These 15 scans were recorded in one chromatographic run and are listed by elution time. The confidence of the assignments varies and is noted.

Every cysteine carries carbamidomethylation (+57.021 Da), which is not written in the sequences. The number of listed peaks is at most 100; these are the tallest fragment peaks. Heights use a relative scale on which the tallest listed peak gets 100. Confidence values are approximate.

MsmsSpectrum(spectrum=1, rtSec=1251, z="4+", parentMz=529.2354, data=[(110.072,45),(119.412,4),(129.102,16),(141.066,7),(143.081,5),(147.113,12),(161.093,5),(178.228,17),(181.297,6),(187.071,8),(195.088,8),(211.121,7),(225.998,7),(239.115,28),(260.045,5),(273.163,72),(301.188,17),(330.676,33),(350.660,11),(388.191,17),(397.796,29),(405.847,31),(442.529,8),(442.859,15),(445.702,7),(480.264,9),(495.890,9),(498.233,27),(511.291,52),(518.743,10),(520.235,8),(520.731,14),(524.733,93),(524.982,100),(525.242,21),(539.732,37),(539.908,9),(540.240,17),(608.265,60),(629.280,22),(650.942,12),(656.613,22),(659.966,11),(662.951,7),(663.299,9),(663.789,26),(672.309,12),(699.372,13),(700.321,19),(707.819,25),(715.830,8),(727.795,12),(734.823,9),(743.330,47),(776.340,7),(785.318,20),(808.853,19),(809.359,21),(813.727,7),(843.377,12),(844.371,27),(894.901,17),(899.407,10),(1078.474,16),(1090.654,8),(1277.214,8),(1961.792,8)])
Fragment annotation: 110.072: imm. H, 129.102: y1-H2O+, 143.081: int AA, 147.113: y1+, 195.088: int HG, 211.121: a2+, 239.115: b2+, 273.163: y5++, 330.676: y6++, 350.660: b7++, 388.191: y7++, 405.847: y11+++, 445.702: y8++, 495.890: y14+++, 498.233: b5+, 518.743: b10++, 524.733: prec-H2O++++, 524.982: prec-NH3++++, 539.732: y10++, 608.265: y11++, 629.280: b6+, 656.613: b19+++, 663.299: y12-H2O++, 663.789: y12-NH3++, 700.321: b7+, 707.819: y13++, 727.795: b14++, 734.823: y14-NH3++, 743.330: y14++, 785.318: b15++, 808.853: y15++, 809.359: y15++ 13C, 844.371: y16++, 894.901: y17++, 899.407: b9+, 1078.474: y10+
Call: HTSTAMAAQHGMDDDGRGQK
Match confidence: very high
Modified residues: none
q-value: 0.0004
Cleavage: one end was not made by the enzyme
Residues the ladder does not order: H1-T2, A8-Q9, G11-M12, G16-Q19

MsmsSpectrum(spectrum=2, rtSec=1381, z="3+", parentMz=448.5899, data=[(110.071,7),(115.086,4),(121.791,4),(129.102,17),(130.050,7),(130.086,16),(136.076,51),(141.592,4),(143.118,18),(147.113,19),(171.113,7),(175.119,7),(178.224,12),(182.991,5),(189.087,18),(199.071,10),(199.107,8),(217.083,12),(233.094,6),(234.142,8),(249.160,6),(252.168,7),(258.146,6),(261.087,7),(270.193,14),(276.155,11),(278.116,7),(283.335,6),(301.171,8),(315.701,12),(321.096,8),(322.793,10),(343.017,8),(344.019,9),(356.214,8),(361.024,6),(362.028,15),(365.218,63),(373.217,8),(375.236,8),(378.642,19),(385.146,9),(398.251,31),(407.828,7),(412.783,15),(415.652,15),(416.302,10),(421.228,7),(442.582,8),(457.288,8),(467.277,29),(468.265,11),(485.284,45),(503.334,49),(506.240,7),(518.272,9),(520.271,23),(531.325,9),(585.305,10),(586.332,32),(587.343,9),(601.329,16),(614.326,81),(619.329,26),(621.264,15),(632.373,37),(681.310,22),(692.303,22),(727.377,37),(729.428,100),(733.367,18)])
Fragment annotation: -
Call: unidentified

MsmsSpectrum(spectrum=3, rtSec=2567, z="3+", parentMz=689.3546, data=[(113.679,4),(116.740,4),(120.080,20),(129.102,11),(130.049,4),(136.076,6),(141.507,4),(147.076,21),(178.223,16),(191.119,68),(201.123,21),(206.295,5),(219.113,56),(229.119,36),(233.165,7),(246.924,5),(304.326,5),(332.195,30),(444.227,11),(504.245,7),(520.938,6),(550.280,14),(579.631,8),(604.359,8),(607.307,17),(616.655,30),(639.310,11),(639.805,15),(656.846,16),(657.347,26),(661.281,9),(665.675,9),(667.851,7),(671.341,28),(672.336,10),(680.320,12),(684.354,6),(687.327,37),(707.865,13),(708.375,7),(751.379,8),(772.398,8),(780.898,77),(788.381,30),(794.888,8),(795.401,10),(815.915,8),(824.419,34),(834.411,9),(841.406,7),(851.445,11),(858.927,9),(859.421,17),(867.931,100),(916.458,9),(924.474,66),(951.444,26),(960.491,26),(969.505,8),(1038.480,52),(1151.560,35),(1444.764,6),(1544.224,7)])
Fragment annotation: 120.080: imm. F, 130.049: y1-NH3+, 147.076: y1+, 191.119: a2+, 201.123: int LS, 219.113: b2+, 332.195: b3+, 504.245: y5+, 616.655: y17+++, 665.675: y18+++, 667.851: y12++, 780.898: y14++, 824.419: y15++, 858.927: b16-H2O++, 859.421: b16-NH3++, 867.931: b16++, 924.474: y17++, 960.491: b18++
Call: AFLSSPEHVNRPINGN(+0.98)GKQ
Match confidence: moderate
Other candidates: AFLSSPEHVNRPIN(+0.98)GNGKQ, very low
The doubt is over which residue is modified.

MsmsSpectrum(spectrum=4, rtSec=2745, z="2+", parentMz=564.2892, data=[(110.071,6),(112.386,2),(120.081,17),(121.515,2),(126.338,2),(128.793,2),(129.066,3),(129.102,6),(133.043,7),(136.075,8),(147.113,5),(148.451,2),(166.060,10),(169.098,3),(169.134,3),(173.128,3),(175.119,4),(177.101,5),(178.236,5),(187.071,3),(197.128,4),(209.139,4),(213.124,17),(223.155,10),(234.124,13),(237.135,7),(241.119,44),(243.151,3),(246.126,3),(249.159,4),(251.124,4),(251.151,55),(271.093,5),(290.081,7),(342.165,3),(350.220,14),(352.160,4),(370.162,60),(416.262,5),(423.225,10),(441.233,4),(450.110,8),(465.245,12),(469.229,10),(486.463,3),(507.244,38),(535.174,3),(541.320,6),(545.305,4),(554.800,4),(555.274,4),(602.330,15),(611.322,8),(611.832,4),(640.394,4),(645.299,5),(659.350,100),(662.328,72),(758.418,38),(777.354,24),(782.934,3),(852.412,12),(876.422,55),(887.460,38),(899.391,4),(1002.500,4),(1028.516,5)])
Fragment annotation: 175.119: y1+, 187.071: int GE, 213.124: a2+, 241.119: b2+, 342.165: a3+, 370.162: b3+, 416.262: y4+, 441.233: a4+, 469.229: b4+, 545.305: y5+, 602.330: y6+, 659.350: y7+, 758.418: y8+, 887.460: y9+
Call: (+26.02)-VDEVGGEALGR
Match confidence: moderate

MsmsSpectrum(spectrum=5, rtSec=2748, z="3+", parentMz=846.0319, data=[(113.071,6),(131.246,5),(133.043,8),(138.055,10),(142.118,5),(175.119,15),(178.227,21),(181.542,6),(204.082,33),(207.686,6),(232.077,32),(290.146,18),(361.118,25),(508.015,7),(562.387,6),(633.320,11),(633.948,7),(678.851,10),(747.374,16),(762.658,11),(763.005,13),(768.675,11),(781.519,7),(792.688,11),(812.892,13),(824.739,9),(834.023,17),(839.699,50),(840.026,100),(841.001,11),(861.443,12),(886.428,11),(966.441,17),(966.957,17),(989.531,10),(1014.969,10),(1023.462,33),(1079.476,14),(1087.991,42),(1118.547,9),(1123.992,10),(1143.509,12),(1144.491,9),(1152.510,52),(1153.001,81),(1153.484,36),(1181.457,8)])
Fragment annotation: 133.043: a1+, 175.119: y1+, 204.082: a2+, 232.077: b2+, 290.146: y2+, 361.118: b3+, 633.320: y5+, 678.851: y11++, 747.374: y12++, 768.675: y18+++, 812.892: y13++, 839.699: prec-H2O+++, 840.026: prec-NH3+++, 861.443: y7+, 886.428: y14++, 966.441: y15++, 989.531: y8+, 1014.969: y16-NH3++, 1023.462: y16++, 1079.476: y17-NH3++, 1087.991: y17++, 1143.509: y18-H2O++, 1152.510: y18++, 1153.001: y18++ 13C
Call: CAEENCFMHHTEKEVTLEDR via the M+1 peak
Match confidence: very high
Modified residues: only the fixed ones
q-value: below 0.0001
Residues the ladder does not order: C1-A2, H10-E12, E14-V15, T16-E18

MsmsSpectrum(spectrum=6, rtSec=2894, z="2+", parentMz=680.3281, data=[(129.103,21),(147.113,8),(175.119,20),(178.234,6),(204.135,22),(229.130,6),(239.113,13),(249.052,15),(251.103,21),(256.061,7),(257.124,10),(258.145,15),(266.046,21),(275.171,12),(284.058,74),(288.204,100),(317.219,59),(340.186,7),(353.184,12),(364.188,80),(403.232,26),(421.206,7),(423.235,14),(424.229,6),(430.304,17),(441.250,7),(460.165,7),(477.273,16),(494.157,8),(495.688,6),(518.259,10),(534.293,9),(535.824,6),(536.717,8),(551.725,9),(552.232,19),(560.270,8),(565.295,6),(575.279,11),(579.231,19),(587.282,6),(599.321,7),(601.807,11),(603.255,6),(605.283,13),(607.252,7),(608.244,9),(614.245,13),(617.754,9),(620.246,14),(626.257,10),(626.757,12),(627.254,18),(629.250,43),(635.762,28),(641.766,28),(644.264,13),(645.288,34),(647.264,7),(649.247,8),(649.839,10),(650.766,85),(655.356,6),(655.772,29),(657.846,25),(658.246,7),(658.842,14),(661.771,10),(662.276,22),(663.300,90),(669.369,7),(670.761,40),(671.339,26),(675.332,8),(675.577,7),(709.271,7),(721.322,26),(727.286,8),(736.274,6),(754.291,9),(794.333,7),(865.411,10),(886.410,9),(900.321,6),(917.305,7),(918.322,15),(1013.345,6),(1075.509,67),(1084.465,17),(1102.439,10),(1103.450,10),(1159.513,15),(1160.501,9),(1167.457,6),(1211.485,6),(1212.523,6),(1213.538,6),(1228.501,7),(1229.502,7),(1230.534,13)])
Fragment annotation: 129.103: y1-H2O+, 147.113: y1+, 258.145: y2-NH3+, 275.171: y2+, 607.252: y10-NH3++, 886.410: y6+, 1084.465: b9+, 1159.513: y9+, 1212.523: b10+, 1213.538: y10-NH3+, 1230.534: y10+
Call: KATGDWFYDQK via the M+1 peak
Match confidence: low

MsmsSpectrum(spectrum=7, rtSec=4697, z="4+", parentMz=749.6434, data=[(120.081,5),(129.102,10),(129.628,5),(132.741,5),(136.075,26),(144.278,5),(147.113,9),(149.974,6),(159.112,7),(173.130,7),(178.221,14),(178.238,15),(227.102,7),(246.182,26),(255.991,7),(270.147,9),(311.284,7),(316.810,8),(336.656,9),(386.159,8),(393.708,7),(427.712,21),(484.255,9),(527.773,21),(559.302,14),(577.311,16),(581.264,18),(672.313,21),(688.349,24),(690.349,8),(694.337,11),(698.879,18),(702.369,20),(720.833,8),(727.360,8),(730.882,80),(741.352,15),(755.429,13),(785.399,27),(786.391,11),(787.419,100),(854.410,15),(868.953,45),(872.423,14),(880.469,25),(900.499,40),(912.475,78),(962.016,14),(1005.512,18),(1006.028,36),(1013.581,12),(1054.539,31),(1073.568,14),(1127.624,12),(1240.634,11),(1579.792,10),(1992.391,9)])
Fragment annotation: 120.081: imm. F, 129.102: y1-H2O+, 136.075: imm. Y, 147.113: y1+, 246.182: y2+, 336.656: b6++, 427.712: b8-H2O++, 484.255: b9-H2O++, 527.773: b10-H2O++, 577.311: b11-H2O++, 672.313: b6+, 698.879: y14-CH4SO++, 702.369: y13++, 730.882: y14++, 755.429: y15-CH4SO++, 785.399: b7+, 787.419: y15++, 854.410: b8-H2O+, 868.953: y16++, 872.423: b8+, 880.469: y17-CH4SO++, 912.475: y17++, 962.016: y18++, 1005.512: y19++, 1054.539: b10-H2O+, 1240.634: b12-H2O+
Call: AHTSFQISLSVSYIGSRPASNM(+15.99)AIVDVK via the M+1 peak
Match confidence: high
Modified residues: oxidation on M22
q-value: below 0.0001
Residues the ladder does not order: A1-Q6, S16-D26

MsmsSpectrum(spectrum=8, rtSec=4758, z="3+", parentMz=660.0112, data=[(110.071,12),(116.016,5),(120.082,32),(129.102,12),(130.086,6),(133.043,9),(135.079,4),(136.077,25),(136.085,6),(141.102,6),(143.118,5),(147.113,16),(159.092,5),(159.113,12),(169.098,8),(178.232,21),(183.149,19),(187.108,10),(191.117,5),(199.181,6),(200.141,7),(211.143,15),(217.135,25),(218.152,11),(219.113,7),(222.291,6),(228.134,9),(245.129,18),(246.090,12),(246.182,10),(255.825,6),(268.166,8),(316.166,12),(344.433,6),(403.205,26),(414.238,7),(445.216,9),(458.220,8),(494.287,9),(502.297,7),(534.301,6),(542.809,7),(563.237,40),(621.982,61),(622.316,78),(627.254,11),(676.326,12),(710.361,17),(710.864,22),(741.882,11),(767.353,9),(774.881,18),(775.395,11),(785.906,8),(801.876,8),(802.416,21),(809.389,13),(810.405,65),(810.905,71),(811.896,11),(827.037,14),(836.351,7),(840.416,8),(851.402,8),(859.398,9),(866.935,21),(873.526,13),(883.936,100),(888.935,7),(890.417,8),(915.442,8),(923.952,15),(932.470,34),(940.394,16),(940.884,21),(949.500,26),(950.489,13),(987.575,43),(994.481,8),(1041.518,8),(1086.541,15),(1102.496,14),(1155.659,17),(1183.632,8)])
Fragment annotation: 110.071: imm. H, 120.082: imm. F, 129.102: y1-H2O+, 130.086: y1-NH3+, 136.077: imm. Y, 147.113: y1+, 183.149: a2+, 200.141: y2-H2O+, 211.143: b2+, 218.152: y2+, 316.166: int PFA, 502.297: y5+, 710.361: y12++, 710.864: y12++ 13C, 774.881: y13++, 801.876: y14-NH3++, 802.416: y7+, 810.405: y14++, 810.905: y14++ 13C, 883.936: y15++, 923.952: y16-NH3++, 932.470: y16++, 949.500: y8+, 1086.541: y9+
Call: LPFAEGLYHFYHNGLAK via the M+1 peak
Match confidence: very high
Modified residues: none
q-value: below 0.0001
Residues the ladder does not order: G6-Y8, Y11-H12, N13-L15

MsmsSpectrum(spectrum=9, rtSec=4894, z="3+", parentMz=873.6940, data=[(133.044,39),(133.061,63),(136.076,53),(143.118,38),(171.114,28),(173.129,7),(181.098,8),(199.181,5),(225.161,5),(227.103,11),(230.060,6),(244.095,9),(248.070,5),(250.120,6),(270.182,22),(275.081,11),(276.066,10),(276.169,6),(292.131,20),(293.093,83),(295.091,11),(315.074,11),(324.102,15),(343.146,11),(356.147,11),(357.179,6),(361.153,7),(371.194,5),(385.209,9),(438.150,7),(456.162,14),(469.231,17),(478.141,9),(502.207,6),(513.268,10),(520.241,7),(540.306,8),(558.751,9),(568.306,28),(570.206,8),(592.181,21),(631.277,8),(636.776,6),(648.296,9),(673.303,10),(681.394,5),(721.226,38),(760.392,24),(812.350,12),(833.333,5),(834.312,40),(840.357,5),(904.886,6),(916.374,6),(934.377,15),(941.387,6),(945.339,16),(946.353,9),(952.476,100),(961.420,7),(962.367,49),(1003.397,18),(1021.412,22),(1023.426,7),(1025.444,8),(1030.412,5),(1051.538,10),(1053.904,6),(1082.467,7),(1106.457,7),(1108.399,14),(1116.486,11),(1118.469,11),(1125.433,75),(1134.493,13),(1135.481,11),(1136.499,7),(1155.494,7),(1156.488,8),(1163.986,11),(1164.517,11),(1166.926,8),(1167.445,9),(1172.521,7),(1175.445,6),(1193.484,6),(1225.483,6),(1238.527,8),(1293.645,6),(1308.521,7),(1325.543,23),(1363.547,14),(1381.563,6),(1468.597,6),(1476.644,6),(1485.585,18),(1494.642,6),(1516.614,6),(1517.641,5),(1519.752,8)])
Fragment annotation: 133.044: imm. C(cam), 133.061: y1+, 136.076: imm. Y, 143.118: a2+, 171.114: b2+, 230.060: int CS-H2O, 244.095: int DQ, 248.070: int CS, 270.182: b3+, 275.081: y2-H2O+, 276.066: y2-NH3+, 292.131: int YQ, 293.093: y2+, 324.102: int YC, 343.146: int SIC-H2O, 361.153: int SIC, 385.209: b4+, 438.150: y3-H2O+, 456.162: y3+, 513.268: b5+, 570.206: y4+, 673.303: b6+, 721.226: y5+, 833.333: b7+, 834.312: y6+, 916.374: b8-H2O+, 934.377: b8+, 945.339: y7-NH3+, 962.367: y7+, 1003.397: b9-H2O+, 1021.412: b9+, 1108.399: y8-NH3+, 1116.486: b10-H2O+, 1125.433: y8+, 1134.493: b10+, 1238.527: y9+, 1308.521: y10-NH3+, 1325.543: y10+, 1363.547: b12-H2O+, 1381.563: b12+, 1476.644: b13-H2O+, 1485.585: y11+, 1494.642: b13+
Call: GIVDQCCTSICSLYQLENYCN plus a sodium ion in place of a proton (+21.982 Da), site not determined
Match confidence: high

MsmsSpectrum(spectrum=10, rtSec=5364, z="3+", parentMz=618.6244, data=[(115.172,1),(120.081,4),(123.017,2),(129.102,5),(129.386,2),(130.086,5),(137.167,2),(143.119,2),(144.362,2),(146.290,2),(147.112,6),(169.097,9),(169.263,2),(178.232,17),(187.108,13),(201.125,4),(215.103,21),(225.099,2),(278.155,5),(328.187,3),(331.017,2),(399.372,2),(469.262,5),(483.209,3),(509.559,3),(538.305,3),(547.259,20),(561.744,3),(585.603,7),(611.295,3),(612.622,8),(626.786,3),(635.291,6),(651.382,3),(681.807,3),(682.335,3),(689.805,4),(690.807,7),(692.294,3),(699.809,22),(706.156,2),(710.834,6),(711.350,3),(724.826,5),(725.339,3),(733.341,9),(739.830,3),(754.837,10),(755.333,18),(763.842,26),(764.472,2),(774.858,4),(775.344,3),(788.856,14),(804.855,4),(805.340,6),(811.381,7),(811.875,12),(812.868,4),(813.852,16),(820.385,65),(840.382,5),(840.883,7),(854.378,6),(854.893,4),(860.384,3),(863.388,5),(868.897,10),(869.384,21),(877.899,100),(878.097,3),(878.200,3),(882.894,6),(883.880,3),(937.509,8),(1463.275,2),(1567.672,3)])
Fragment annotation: 129.102: y1-H2O+, 130.086: y1-NH3+, 147.112: y1+, 187.108: a2+, 215.103: b2+, 278.155: y2+, 328.187: b3+, 547.259: y13+++, 585.603: y14+++, 612.622: prec-H2O+++, 690.807: y11-H2O++, 699.809: y11++, 754.837: y12-H2O++, 755.333: y12-NH3++, 763.842: y12++, 811.381: y13-H2O++, 811.875: y13-NH3++, 820.385: y13++, 868.897: y14-H2O++, 869.384: y14-NH3++, 877.899: y14++
Call: VDLQEINNWVQAQMK with a calcium ion in place of two protons (+37.947 Da); the site is not settled
Match confidence: low

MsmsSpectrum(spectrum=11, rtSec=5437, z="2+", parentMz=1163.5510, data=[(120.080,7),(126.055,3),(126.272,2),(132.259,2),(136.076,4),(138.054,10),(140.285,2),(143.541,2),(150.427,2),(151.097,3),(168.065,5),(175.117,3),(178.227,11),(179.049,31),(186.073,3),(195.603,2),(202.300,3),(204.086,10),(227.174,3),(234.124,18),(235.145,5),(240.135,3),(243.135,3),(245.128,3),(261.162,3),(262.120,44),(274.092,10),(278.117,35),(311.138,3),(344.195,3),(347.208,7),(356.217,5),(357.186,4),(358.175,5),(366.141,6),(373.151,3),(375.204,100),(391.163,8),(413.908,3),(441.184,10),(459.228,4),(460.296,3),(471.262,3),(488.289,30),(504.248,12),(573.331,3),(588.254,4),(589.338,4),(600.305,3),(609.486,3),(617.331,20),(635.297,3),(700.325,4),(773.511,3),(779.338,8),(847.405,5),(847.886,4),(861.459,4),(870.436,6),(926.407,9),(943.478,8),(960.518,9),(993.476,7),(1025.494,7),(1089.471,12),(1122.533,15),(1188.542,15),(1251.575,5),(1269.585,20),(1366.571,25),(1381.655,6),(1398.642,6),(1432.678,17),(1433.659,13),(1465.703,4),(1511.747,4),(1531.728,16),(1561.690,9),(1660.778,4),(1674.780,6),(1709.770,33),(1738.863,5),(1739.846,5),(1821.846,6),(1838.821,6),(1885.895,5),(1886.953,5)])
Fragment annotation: 120.080: imm. F, 136.076: imm. Y, 179.049: y1+, 234.124: a2+, 243.135: int IE, 245.128: int PF, 261.162: int FL, 262.120: b2+, 278.117: y2+, 311.138: int FY, 344.195: int PFV, 347.208: a3+, 356.217: int LIE, 357.186: b3-H2O+, 358.175: b3-NH3+, 375.204: b3+, 441.184: y3+, 460.296: a4+, 471.262: b4-NH3+, 488.289: b4+, 588.254: y4+, 589.338: a5+, 600.305: b5-NH3+, 617.331: b5+, 861.459: b7+, 943.478: b16++, 960.518: b8+, 1366.571: y11+, 1709.770: y14+, 1738.863: b15+, 1838.821: y15+, 1885.895: b16+
Call: NFLIEPFVPHSQAEEFYVC
Match confidence: very high
Modified residues: only the fixed ones
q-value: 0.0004
Cleavage: one end was not made by the enzyme
Residues the ladder does not order: N1-F2, P6-F7, P9-E15

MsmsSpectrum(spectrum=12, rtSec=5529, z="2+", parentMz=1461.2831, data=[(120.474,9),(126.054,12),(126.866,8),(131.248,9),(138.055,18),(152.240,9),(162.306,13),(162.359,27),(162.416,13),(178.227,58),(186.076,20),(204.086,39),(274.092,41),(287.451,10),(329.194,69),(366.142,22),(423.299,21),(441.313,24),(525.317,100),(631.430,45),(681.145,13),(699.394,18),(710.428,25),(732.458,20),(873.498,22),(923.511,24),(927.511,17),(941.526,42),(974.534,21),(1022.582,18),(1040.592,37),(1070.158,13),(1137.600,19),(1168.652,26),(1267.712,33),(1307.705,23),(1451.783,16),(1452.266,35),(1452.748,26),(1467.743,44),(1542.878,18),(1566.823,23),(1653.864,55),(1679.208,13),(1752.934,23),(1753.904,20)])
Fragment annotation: 329.194: y3+, 423.299: b4-H2O+, 441.313: b4+, 525.317: y5+, 710.428: y7+, 873.498: y8+, 923.511: b8-H2O+, 941.526: b8+, 974.534: y9+, 1022.582: b9-H2O+, 1040.592: b9+, 1137.600: y10+, 1168.652: b10+, 1267.712: b11+, 1307.705: y12+, 1451.783: prec-H2O++, 1452.266: prec-NH3++, 1467.743: y13+, 1566.823: y14+, 1653.864: y15+, 1752.934: y16+
Call: IITILEEEVQVSVCGLYTYGKPVPGR via the M+1 peak
Match confidence: very high
Modified residues: only the fixed ones
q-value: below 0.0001
Residues the ladder does not order: I1-I4, L5-E8, G15-L16, G20-K21, P22-V23, P24-R26

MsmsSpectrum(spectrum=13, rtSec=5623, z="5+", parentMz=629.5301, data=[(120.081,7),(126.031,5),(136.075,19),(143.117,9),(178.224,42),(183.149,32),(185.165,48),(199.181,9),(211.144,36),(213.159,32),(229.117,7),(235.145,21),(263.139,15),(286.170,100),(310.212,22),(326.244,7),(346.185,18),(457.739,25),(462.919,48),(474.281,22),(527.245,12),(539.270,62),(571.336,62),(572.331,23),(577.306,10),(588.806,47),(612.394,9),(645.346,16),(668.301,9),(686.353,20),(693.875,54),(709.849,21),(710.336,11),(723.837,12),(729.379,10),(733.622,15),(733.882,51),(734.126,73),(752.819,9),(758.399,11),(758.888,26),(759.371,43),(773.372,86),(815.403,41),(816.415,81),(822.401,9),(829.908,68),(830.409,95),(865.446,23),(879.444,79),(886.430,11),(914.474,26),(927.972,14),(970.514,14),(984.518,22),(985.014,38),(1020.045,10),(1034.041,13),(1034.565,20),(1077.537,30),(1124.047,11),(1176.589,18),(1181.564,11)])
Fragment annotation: 120.081: imm. F, 136.075: imm. Y, 183.149: int PL-CO, 185.165: a2+, 211.144: int PL, 213.159: b2+, 229.117: int VE, 235.145: int VY-CO, 263.139: int VY, 286.170: y5++, 310.212: int LVP, 326.244: b3+, 346.185: y3+, 457.739: y8++, 462.919: y12+++, 474.281: y4+, 539.270: y9++, 571.336: y5+, 588.806: y10++, 645.346: y11++, 686.353: y6+, 693.875: y12++, 773.372: b13++, 815.403: y7+, 829.908: b14++, 830.409: b14++ 13C, 879.444: b15++, 914.474: y8+, 927.972: b16++, 984.518: b17++, 985.014: b17++ 13C, 1034.041: b18++, 1077.537: y9+, 1176.589: y10+
Call: IVLLDESFHPLNELVPLVYVEDPKGNR + a calcium ion in place of two protons (+37.947 Da) (site open)
Match confidence: high

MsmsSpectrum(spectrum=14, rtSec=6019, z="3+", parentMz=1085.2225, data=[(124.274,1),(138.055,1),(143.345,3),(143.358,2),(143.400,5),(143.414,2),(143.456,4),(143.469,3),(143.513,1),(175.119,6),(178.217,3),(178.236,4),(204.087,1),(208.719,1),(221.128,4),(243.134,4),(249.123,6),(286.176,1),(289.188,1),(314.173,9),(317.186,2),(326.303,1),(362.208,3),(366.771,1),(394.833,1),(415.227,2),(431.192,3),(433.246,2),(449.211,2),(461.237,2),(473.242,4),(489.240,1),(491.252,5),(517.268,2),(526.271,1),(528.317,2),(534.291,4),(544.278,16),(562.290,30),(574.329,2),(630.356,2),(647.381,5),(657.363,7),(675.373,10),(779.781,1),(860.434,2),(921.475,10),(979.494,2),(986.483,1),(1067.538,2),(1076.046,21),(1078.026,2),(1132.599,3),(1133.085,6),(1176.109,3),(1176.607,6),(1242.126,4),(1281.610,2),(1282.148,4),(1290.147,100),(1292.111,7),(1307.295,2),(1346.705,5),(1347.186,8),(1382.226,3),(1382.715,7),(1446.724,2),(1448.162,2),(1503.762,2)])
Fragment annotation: 175.119: y1+, 221.128: a2+, 243.134: int LE, 249.123: b2+, 314.173: int LEA, 362.208: b3+, 473.242: b4-H2O+, 491.252: b4+, 526.271: int PMSLP, 534.291: a5+, 544.278: b5-H2O+, 562.290: b5+, 647.381: a6+, 657.363: b6-H2O+, 675.373: b6+, 921.475: y14++, 1067.538: y17-NH3++, 1076.046: y17++, 1132.599: y18++, 1176.109: y19++, 1176.607: y19++ 13C, 1290.147: y21++, 1346.705: y22++, 1382.226: y23++, 1446.724: y24++
Call: TFLEAIPMSLPPDVEFNRPFLCILYDR
Match confidence: high
Modified residues: only the fixed ones
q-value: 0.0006
Cleavage: one end was not made by the enzyme
Residues the ladder does not order: T1-F2, P7-M8, P11-D13, V14-D26

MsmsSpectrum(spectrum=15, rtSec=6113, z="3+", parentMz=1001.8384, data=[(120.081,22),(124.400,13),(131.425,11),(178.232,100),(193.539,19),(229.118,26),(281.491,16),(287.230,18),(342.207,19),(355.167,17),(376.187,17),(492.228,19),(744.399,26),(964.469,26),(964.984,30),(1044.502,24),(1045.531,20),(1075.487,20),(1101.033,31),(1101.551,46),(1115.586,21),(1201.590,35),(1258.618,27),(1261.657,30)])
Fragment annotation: 120.081: imm. F, 229.118: b2+, 342.207: b3+, 744.399: y7+, 964.469: y18++, 1044.502: y19++, 1101.033: y20++, 1261.657: y12+
Call: EVIFNSLLCPSVDFVFLGAEDGGQVLR with a sodium ion in place of a proton (+21.982 Da) (unlocalised)
Match confidence: low

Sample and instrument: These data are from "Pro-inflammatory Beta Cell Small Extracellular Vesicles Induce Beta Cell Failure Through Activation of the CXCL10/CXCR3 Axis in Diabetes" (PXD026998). The sample was prepared from Mus musculus. The digest was prepared with trypsin. Acquired on Orbitrap Fusion Lumos with HCD.